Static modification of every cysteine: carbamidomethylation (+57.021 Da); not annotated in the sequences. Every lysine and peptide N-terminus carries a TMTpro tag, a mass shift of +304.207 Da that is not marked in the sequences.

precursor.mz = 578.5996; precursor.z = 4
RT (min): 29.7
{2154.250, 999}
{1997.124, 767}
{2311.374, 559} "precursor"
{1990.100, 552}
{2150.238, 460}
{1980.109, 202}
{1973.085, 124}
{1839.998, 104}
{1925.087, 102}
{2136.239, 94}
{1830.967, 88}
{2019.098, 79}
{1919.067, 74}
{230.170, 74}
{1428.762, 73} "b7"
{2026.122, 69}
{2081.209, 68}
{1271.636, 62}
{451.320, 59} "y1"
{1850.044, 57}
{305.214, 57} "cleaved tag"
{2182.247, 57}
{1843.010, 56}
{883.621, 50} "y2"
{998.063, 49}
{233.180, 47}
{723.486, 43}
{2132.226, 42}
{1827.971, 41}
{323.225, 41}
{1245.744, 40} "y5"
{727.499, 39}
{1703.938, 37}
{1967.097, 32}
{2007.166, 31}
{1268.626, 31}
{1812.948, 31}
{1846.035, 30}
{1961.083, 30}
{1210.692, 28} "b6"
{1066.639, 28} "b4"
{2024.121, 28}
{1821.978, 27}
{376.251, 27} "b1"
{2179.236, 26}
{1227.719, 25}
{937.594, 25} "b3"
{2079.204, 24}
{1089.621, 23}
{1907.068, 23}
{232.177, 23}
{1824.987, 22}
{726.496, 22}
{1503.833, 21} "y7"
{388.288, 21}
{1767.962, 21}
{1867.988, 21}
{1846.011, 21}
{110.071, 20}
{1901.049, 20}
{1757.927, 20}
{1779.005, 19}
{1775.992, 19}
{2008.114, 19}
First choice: AKEEGSW[+31.9898]KK
Reliability: 40%

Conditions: The origin of the sample is Rattus norvegicus. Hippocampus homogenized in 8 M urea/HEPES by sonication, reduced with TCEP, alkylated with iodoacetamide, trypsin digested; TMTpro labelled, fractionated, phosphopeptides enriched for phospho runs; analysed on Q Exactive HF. Recorded for this sample: material: hippocampus; time: aged (70 weeks old at start); tmt mix: ethanol gavage and water gavage rats; fraction: 11. The protease here was trypsin. Source instrument: Q Exactive HF.